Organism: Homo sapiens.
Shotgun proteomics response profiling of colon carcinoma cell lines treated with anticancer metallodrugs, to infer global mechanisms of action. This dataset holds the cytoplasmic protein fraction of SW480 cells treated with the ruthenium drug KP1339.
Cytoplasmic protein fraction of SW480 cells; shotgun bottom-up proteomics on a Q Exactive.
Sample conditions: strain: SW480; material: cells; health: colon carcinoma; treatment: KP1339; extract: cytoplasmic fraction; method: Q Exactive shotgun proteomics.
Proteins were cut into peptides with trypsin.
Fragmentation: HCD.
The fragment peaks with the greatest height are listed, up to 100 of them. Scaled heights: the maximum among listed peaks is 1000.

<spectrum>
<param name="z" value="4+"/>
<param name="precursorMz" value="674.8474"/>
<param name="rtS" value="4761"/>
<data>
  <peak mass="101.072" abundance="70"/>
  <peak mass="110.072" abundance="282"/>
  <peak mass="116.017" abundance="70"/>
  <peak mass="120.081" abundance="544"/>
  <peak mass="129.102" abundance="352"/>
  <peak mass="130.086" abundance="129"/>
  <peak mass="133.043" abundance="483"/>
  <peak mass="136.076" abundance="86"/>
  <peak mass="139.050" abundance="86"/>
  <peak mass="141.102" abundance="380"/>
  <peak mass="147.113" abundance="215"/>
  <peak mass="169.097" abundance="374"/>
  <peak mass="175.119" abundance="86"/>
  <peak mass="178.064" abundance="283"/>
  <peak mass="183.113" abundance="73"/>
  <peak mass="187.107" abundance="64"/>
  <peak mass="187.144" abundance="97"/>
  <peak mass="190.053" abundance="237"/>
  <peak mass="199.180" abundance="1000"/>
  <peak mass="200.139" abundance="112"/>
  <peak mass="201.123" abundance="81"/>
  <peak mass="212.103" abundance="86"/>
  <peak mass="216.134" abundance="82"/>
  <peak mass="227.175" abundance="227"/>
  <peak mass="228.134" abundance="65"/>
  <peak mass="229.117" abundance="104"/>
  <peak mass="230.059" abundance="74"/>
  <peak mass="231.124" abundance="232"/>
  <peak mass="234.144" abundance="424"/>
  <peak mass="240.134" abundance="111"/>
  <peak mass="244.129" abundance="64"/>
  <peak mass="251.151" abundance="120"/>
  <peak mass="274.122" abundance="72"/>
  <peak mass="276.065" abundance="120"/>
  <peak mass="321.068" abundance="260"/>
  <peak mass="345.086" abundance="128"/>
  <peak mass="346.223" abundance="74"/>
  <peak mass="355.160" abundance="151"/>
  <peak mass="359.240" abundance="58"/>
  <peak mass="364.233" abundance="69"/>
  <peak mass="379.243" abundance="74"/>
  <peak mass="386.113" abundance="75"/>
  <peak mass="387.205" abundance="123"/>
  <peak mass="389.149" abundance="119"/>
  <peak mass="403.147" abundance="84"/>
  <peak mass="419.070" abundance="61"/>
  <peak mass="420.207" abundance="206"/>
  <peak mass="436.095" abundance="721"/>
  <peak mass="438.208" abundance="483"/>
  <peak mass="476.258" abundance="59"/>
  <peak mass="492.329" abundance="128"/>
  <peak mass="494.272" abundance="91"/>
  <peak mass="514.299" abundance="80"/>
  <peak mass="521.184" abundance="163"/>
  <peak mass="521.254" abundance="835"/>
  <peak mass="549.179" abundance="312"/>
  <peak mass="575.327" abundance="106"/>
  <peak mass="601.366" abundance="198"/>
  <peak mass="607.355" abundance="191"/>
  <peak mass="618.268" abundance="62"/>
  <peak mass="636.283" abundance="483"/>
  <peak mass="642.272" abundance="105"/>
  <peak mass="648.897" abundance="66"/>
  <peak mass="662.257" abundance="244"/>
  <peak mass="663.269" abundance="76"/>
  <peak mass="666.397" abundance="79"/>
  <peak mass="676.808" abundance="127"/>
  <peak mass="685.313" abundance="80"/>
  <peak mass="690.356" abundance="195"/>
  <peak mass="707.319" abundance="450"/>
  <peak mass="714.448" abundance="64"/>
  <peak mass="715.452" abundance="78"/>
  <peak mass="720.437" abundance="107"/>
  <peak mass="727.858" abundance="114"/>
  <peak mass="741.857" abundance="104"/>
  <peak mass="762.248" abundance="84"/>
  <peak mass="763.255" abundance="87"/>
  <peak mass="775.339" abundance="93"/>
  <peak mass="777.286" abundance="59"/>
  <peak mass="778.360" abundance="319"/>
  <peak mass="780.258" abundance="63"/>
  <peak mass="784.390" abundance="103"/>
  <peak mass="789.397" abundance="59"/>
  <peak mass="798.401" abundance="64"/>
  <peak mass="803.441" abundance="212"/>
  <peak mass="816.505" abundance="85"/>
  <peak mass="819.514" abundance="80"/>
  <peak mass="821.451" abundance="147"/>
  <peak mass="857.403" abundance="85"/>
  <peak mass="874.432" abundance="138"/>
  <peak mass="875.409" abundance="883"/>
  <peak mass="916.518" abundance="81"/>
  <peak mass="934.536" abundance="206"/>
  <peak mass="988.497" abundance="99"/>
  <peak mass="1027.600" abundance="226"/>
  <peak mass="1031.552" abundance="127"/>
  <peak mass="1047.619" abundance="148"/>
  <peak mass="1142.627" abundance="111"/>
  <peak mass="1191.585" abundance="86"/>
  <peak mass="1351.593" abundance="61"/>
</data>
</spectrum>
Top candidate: LIC(+57.02)C(+57.02)DILDVLDKHLIPAAN(+0.98)TGESK
Estimated confidence: secure
Alternative assignments: n/a
Calculated monoisotopic mass: 2695.3561 Da; Explained intensity: 53%; Bond coverage: 14 of 23; Species: Homo sapiens; Neutral mass: 2695.360 Da
Interpreted peaks: 199.180: a2, 875.409: y9, 521.254: y5, 436.095: internal-C(+57.02)C(+57.02)D, 438.208: y9++, 636.283: y6, 133.043: imm(C(cam)), 707.319: y7, 234.144: y2, 129.102: y1-H2O, 778.360: y8, 549.179: internal-IC(+57.02)C(+57.02)D, 110.072: imm(H), 662.257: b5, 227.175: b2, 147.113: y1, 420.207: y4, 355.160: internal-PAAN(+0.98), 130.086: y1-NH3, 492.329: internal-KHLI, 387.205: b3, 389.149: internal-C(+57.02)DI, 240.134: internal-PAA, 988.497: y10, 775.339: b6, 494.272: internal-LDKH, 857.403: y9-H2O, 403.147: internal-N(+0.98)TGE, 216.134: y2-H2O, 379.243: internal-KHL, 364.233: internal-HLI, 798.401: b13++, 618.268: y6-H2O, 789.397: b13-H2O++